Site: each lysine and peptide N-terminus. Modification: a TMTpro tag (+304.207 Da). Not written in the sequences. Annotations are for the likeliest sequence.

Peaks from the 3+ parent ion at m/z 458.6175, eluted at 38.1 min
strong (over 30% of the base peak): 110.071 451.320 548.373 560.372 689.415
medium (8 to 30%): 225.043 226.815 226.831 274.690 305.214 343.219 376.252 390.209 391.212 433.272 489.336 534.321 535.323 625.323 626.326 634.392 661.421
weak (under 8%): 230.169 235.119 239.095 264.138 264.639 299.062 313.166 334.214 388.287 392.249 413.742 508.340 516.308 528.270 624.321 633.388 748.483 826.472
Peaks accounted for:
y1 +K	451.320
y2 +P	548.373
y2++	274.690
y3++ +H	343.219
b1 +A	376.252
b2 +I	489.336
b3 +A	560.372
b4 +E	689.415
b5 +H	826.472
b5++	413.742
a4	661.421
int HP	235.119
immonium H	110.071
intact tag	305.214
Putative peptide: AIAEHPK
Estimated confidence: very strong, 99%
Mods: only the fixed ones
Monoisotopic mass: 1372.8324 Da
Error: -1.2 ppm
Explained intensity: 65%
Cleavages seen: 6 of 6
Likely co-fragmented peptide: GATVLPHGTGR/3 at m/z 457.27, with y4 390.209, b2 433.272, b3 534.321, y6 624.321, b4 633.388

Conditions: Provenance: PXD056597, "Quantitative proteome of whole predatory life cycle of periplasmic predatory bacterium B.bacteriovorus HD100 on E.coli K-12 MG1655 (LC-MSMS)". The sample was sourced from Bdellovibrio bacteriovorus HD100. The sample: strain: HD100 and K-12 MG1655; material: cell pellet; genotype: wild type; medium: Ca/HEPES buffer. Protease for the digest: trypsin. Spectra were acquired on Orbitrap Fusion Lumos.